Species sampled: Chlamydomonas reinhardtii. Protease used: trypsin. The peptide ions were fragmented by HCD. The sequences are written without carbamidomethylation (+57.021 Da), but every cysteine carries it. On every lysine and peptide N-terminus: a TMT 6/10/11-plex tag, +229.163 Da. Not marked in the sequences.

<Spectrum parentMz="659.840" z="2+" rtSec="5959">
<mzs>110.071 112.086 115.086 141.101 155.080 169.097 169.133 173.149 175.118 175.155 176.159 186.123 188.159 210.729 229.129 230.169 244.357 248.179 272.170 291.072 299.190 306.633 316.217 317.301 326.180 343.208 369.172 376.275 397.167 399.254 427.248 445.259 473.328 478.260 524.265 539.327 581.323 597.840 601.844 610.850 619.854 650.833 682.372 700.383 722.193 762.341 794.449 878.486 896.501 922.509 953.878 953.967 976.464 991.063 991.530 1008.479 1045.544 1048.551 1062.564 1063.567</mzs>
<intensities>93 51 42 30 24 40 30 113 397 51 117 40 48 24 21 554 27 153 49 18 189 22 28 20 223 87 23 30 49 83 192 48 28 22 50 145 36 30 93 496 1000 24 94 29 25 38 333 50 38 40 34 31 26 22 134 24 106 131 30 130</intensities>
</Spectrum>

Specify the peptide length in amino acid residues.
It has 10 residues.

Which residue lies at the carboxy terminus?
Arginine [R].

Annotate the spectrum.
112.086 R-NH3 immonium; 175.118 y1; 229.129 y2-NH3; 230.169 tag ion; 326.180 y3-NH3; 343.208 y3; 369.172 a1; 397.167 b1; 427.248 b2-H3PO4; 539.327 y5; 581.323 b4-H3PO4; 610.850 precursor-H3PO4++; 650.833 precursor-H2O++; 682.372 b5-H3PO4; 762.341 b5-H2O; 794.449 y8; 878.486 b7-H3PO4; 922.509 y9; 976.464 b7

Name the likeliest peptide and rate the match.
{"S(+79.97)QPGTPVPAR": 0.99}

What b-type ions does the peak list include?
b1 and b7.

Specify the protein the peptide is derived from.
Uncharacterized protein (CHLRE_06g291850v5, A0A2K3DQB9), residues 128 to 137.

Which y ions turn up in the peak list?
y1, y3, y5, y8 and y9.

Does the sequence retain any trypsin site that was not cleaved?
None were missed.